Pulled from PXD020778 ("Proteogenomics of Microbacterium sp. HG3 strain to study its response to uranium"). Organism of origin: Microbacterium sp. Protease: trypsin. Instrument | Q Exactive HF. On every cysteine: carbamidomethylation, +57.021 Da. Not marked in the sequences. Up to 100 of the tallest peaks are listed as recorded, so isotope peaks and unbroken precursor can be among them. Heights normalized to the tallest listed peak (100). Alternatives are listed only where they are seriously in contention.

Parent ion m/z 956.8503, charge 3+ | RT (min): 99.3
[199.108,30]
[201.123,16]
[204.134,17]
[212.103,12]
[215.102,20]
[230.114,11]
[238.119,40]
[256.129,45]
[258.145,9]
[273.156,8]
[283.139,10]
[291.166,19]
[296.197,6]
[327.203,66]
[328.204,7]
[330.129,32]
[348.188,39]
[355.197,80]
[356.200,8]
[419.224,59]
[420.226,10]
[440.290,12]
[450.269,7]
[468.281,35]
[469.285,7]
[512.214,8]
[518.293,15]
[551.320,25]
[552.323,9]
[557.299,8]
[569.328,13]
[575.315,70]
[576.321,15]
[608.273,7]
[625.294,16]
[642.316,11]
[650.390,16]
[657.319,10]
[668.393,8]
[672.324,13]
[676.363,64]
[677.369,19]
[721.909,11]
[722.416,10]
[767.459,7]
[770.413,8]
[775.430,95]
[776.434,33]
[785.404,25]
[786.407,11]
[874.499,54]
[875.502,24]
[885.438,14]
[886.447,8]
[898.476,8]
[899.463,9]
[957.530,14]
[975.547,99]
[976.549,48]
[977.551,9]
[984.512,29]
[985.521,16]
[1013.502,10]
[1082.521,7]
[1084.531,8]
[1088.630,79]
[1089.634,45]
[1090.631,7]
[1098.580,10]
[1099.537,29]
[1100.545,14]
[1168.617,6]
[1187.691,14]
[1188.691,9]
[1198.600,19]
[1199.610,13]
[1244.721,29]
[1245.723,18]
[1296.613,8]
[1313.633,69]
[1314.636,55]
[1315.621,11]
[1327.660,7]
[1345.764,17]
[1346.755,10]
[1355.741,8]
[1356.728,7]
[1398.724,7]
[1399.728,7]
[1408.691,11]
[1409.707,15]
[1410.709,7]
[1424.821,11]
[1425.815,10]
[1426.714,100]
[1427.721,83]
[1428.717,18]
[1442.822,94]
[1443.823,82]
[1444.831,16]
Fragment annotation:
204.134 → y2 +GK
291.166 → y3 +S
348.188 → y4 +G
419.224 → y5 +A
518.293 → y6 +V
575.315 → y7 +G
676.363 → y8 +T
775.430 → y9 +V
874.499 → y10 +V
975.547 → y11 +T
1088.630 → y12 +L
1187.691 → y13 +V
1244.721 → y14 +G
1345.764 → y15 +T
1442.822 → y16 +P
721.909 → y16²⁺
230.114 → b3 +GAT
642.316 → b7
770.413 → b8 +K
885.438 → b9 +D
984.512 → b10 +V
1099.537 → b11 +D
1198.600 → b12 +V
1313.633 → b13 +D
657.319 → b13²⁺
1426.714 → b14 +I
273.156 → y3-H2O
557.299 → y7-H2O
1424.821 → y16-H2O
212.103 → b3-H2O
283.139 → b4-H2O
512.214 → b6-NH3
625.294 → b7-NH3
1296.613 → b13-NH3
1398.724 → a14
199.108 → int(PT)
201.123 → int(TV)
215.102 → int(DV)
238.119 → int(PTG-H2O)
256.129 → int(PTG)
258.145 → int(TGV)
330.129 → int(DVD)
355.197 → int(PTGV)
468.281 → int(PTGVL)
569.328 → int(PTGVLT)
356.200 → int(PTGV)+i
420.226 → y5+i
469.285 → int(PTGVL)+i
576.321 → y7+i
677.369 → y8+i
722.416 → y16²⁺+i
776.434 → y9+i
875.502 → y10+i
886.447 → b9+i
976.549 → y11+i
977.551 → y11+2i
985.521 → b10+i
1089.634 → y12+i
1090.631 → y12+2i
1100.545 → b11+i
1188.691 → y13+i
1199.610 → b12+i
1245.723 → y14+i
1314.636 → b13+i
1399.728 → a14+i
1425.815 → y16-H2O+i
1427.721 → b14+i
1428.717 → b14+2i
1443.823 → y16+i
1444.831 → y16+2i
Candidates:
#1 GATANNLKDVDVDIPTGVLTVVTGVAGSGK (99%)
Modifications: none
Molecular formula: C123H210N34O44
Calculated monoisotopic mass: 2867.5240 Da
Explained intensity: 85%
Backbone bonds with an ion: 23 of 29
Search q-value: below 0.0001
Neutral mass: 2867.529 Da
Order not shown by the fragments: G1-T3, A4-L7, G29-K30